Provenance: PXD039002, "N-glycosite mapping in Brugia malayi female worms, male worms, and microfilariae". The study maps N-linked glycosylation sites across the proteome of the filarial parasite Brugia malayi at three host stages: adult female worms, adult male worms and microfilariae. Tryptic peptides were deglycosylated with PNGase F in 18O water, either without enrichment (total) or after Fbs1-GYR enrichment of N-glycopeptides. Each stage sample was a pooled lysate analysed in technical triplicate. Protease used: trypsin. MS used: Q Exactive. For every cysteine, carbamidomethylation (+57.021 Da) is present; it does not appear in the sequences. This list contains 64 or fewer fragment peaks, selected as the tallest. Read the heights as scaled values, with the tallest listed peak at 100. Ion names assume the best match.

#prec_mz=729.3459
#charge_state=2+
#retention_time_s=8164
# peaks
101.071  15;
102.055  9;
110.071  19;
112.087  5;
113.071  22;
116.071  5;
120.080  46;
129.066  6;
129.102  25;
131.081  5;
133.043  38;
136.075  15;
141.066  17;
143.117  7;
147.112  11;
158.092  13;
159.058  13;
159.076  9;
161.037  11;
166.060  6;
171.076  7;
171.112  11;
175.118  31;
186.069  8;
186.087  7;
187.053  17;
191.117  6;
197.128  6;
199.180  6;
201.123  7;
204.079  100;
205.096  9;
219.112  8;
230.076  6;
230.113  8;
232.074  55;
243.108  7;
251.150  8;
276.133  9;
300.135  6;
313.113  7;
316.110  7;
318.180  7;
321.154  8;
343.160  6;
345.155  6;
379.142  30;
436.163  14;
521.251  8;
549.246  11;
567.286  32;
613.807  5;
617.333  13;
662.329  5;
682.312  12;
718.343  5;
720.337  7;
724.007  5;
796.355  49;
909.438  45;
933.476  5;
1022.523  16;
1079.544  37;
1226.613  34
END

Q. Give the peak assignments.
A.
175.118: y1
567.286: y4
682.312: y5
796.355: y6
909.438: y7
1022.523: y8
1079.544: y9
1226.613: y10
613.807: y10²⁺
232.074: b2
379.142: b3
436.163: b4
549.246: b5
662.329: b6
158.092: y1-NH3
321.154: y2-NH3
133.043: a1
204.079: a2
521.251: a5
720.337: precursor-H2O²⁺
143.117: internal-GL-CO
171.112: internal-GL
191.117: internal-AF-CO
205.096: internal-FG
219.112: internal-AF
230.076: internal-ND
230.113: internal-TQ
276.133: internal-AFG
318.180: internal-FGL
343.160: internal-IND
101.071: immonium Q
112.087: immonium R-NH3
120.080: immonium F
136.075: immonium Y

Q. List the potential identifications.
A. CAFGLINDTQYR, probability 0.99

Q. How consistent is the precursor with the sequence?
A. Using the theoretical m/z of 729.3457, one obtains an error of +0.2 ppm.